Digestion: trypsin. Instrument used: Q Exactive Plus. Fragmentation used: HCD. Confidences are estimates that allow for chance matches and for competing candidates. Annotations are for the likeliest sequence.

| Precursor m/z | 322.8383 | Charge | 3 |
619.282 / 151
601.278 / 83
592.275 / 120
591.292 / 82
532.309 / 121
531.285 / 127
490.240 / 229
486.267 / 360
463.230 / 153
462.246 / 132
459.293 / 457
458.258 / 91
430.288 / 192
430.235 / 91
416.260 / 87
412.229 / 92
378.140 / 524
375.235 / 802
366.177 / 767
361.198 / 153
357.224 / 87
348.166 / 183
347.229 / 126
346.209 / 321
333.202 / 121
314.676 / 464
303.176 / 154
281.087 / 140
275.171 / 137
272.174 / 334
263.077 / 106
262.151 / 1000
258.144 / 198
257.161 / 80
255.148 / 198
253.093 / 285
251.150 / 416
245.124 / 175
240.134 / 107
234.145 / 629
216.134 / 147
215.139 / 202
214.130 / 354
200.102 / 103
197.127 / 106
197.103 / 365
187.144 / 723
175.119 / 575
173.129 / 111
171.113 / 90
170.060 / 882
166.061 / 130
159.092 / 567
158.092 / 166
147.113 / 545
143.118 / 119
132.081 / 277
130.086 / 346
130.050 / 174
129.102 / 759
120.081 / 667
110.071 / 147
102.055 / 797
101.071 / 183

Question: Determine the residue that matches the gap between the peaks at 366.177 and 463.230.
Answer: The spacing of 97.053 matches proline (P), whose residue mass is 97.053.

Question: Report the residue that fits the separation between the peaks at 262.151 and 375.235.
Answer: The peaks are 113.084 apart, matching leucine or isoleucine (L/I) with residue mass 113.084.

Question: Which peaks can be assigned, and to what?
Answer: 102.055 (immonium E), 110.071 (immonium H), 158.092 (y1-NH3), 175.119 (y1), 245.124 (y2-NH3), 251.150 (b2), 262.151 (y2), 348.166 (b3-H2O), 357.224 (y3-H2O), 366.177 (b3), 375.235 (y3), 463.230 (b4), 486.267 (y4-H2O), 592.275 (b5)

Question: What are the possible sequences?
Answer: IHDPELSR
Assignment confidence: 0.99